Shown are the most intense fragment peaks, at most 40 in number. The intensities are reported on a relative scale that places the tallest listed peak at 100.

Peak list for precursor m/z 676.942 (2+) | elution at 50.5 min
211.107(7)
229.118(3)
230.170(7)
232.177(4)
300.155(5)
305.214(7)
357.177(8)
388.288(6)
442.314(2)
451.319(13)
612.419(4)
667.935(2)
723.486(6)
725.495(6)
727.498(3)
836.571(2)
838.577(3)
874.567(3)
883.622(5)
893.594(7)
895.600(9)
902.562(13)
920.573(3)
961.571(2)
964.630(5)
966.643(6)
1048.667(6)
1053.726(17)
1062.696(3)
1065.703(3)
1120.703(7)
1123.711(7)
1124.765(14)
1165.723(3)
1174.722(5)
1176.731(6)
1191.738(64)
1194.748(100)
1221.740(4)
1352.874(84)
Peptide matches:
1) (+42.01)-SVAGLK(+304.21)K(+304.21): 0.99
Molecular formula: C49[13C]14H111N11[15N]4O16 | Calculated mass: 1351.8684 Da | Share of listed intensity explained: 40% | Bond coverage: 6 of 6 | Precursor neutral mass: 1351.869 Da | Order taken from the database: none
Marked peaks: 1352.874 is precursor | 1053.726 is y4 | 1124.765 is y5 | 902.562 is b6 | 451.319 is y1 | 357.177 is b4 | 305.214 is intact tag | 211.107 is b2-H2O | 300.155 is b3 | 883.622 is y2 | 612.419 is y6++ | 874.567 is a6 | 229.118 is b2 | 667.935 is precursor-H2O++

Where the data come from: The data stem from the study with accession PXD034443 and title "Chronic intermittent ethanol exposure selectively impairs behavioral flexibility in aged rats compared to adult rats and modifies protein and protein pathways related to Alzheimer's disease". Sample source (organism): Rattus norvegicus. Experimental condition: material: hippocampus; time: aged (70 weeks old at start); tmt mix: ethanol gavage and water gavage rats; fraction: 12. Proteins were subjected to digestion with trypsin. The experiment used Q Exactive HF as its mass spectrometer.